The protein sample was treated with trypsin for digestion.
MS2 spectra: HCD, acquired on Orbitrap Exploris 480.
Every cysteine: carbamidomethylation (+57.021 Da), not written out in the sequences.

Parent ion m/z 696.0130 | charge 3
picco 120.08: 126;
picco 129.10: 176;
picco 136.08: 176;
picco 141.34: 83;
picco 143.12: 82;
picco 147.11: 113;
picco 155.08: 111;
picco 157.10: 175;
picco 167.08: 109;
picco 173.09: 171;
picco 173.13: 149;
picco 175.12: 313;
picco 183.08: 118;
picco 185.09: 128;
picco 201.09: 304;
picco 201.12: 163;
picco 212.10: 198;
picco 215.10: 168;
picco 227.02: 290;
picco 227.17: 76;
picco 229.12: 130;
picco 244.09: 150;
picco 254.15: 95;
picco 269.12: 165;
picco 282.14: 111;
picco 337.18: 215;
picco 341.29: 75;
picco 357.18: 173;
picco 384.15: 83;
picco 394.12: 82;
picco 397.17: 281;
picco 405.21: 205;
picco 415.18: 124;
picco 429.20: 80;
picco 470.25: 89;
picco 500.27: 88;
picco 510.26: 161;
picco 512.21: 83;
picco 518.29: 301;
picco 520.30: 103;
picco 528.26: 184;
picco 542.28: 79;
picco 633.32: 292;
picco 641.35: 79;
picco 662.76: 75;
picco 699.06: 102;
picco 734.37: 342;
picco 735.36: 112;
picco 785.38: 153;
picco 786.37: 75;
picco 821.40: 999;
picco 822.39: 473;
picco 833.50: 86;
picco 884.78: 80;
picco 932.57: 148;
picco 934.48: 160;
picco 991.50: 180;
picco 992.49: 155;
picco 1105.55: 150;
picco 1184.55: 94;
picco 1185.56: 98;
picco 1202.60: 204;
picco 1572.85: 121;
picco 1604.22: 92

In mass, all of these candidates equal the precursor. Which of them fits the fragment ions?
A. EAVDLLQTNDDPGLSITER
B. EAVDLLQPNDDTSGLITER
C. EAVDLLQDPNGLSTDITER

EAVDLLQDPNGLSTDITER, option C. In terms of matched b and y ions, the counts are 7 for A, 8 for B and 14 for C.

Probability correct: 99%
Assignments:
175.12	y1
405.21	y3
518.29	y4
633.32	y5
734.37	y6
821.40	y7
934.48	y8
991.50	y9
1105.55	y10
1202.60	y11
201.09	b2
415.18	b4
528.26	b5
641.35	b6
1185.56	y11-17
183.08	b2-18
282.14	b3-18
397.17	b4-18
510.26	b5-18
173.09	a2
500.27	a5
173.13	int(LS-28)
201.12	int(LS)
212.10	int(PN)
215.10	int(VD)
227.17	int(LL)
229.12	int(DL)
244.09	int(QD)
269.12	int(PNG)
357.18	int(LQD)
384.15	int(DPNG)